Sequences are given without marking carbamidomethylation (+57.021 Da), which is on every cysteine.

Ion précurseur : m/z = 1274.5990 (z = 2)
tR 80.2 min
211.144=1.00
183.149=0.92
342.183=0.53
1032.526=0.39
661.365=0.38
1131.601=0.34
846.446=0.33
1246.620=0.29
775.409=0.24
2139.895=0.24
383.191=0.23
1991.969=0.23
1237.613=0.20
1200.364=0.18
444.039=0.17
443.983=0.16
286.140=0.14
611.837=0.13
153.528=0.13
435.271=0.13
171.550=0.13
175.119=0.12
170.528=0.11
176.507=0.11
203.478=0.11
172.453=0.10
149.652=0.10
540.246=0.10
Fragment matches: 175.119: y1 +R, 435.271: y3 +LF, 661.365: y5 +PE, 775.409: y6 +N, 846.446: y7 +A, 1032.526: y8 +W, 1131.601: y9 +V, 1246.620: y10 +D, 286.140: b3 +GDI, 383.191: b4 +P, 342.183: int. PIM
First choice: GDIPIMMNEDSVDVWANPELFR (90%)
Modifications: none
Chemical formula: C112H170N28O36S2
Precursor error: +2.4 ppm
Share of listed intensity explained: 43%
Order not shown by the fragments: G1-I3, I5-V12, P18-E19, L20-F21

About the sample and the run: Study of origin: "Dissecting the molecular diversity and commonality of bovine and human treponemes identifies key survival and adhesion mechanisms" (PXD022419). The digestion used trypsin. Spectrometer: Q Exactive.